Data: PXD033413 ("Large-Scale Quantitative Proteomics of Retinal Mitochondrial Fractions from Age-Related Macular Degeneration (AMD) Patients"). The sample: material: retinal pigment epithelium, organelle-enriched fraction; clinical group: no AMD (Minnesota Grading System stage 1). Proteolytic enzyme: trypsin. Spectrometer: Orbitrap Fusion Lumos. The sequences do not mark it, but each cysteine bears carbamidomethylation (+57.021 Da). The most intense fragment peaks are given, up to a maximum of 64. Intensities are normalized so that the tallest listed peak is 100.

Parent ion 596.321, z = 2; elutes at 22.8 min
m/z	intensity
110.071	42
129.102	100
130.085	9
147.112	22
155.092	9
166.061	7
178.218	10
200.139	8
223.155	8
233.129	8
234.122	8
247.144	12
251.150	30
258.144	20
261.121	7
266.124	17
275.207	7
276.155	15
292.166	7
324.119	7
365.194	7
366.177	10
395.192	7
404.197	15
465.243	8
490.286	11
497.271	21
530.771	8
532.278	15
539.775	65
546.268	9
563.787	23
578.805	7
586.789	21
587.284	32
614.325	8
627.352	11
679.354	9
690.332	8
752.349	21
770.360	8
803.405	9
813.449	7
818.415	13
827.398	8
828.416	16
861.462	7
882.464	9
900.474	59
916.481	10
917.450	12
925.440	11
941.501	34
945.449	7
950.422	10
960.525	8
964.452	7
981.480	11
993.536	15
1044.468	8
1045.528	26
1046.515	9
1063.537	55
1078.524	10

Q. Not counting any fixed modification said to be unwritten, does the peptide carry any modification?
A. None to report.

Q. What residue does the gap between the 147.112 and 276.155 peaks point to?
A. The interval measures 129.043 and matches glutamate (E), residue mass 129.043.

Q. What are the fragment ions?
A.
147.112 y1
276.155 y2
490.286 y4
627.352 y5
813.449 y7
900.474 y8
1063.537 y9
532.278 y9^2
292.166 b2
803.405 b7
916.481 b8
1045.528 b9
129.102 y1-H2O
130.085 y1-NH3
258.144 y2-H2O
882.464 y8-H2O
1046.515 y9-NH3
110.071 imm. H

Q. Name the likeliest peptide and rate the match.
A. KYSSVHTIEK, probability 0.99

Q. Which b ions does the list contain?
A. b2, b7, b8 and b9.